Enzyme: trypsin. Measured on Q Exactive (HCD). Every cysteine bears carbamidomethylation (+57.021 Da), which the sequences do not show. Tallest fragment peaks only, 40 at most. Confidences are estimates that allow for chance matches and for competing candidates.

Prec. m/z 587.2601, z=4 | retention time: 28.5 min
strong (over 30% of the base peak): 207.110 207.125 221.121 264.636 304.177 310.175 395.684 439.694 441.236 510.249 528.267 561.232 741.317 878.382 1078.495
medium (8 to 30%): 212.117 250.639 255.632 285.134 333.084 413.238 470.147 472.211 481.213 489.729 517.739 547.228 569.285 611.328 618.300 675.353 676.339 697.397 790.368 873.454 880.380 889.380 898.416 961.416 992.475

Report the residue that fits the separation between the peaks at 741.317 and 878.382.
Delta = 137.065; match: histidine (H) (residue mass 137.059).

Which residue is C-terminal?
Lysine, i.e. K.

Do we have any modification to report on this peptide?
No, none.

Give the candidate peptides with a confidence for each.
RFHSFDGNCFSLHGDCVYK
Match confidence: confident

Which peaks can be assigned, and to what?
310.175 -> y2, 741.317 -> y6, 878.382 -> y7, 439.694 -> y7^2+, 1078.495 -> y9, 304.177 -> b2, 441.236 -> b3, 221.121 -> b3^2+, 528.267 -> b4, 264.636 -> b4^2+, 790.368 -> b6, 395.684 -> b6^2+, 961.416 -> b8, 481.213 -> b8^2+, 561.232 -> b9^2+, 889.380 -> b15^2+, 212.117 -> b3-H2O^2+, 510.249 -> b4-H2O, 255.632 -> b4-H2O^2+, 472.211 -> b8-H2O^2+, 880.380 -> b15-H2O^2+, 413.238 -> a3, 285.134 -> int FH, 333.084 -> int GDC, 470.147 -> int HGDC

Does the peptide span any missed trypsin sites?
Missed sites: 1, after R1.

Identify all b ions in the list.
b2, b3, b4, b6, b8, b9 and b15.

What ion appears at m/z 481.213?
The m/z 481.213 peak is b8^2+, meaning the first 8 residues (RFHSFDGN), charge 2+.

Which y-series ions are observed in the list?
y2, y6, y7 and y9.